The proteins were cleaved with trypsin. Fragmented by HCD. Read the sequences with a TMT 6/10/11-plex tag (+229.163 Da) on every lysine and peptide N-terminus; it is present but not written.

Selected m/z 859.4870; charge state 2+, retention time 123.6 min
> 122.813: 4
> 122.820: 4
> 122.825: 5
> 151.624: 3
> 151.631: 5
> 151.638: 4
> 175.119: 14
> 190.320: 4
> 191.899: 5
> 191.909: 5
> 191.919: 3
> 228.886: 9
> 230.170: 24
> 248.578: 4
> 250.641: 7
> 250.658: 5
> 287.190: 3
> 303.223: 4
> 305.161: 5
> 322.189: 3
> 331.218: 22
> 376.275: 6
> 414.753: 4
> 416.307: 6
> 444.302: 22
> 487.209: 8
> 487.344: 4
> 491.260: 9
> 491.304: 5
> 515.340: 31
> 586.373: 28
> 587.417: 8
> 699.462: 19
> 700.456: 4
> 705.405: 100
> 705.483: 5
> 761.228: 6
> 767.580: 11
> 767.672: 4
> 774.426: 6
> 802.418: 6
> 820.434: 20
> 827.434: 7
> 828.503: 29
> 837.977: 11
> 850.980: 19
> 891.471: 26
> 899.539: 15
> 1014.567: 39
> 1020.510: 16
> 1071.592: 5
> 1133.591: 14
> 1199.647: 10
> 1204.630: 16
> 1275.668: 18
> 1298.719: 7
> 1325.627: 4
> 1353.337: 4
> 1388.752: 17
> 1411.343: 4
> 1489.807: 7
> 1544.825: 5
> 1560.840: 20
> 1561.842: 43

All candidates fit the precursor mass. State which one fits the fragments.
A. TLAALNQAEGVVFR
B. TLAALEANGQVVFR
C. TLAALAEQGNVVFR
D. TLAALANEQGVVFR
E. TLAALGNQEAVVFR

Answer B: TLAALEANGQVVFR.

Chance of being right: 90%
Labelled peaks: 175.119 y1 | 322.189 y2 | 705.405 y6 | 331.218 b1 | 444.302 b2 | 515.340 b3 | 586.373 b4 | 699.462 b5 | 828.503 b6 | 899.539 b7 | 305.161 y2-NH3 | 802.418 y7-NH3 | 303.223 a1 | 416.307 a2 | 487.344 a3 | 850.980 p-NH3^2 | 230.170 tag ion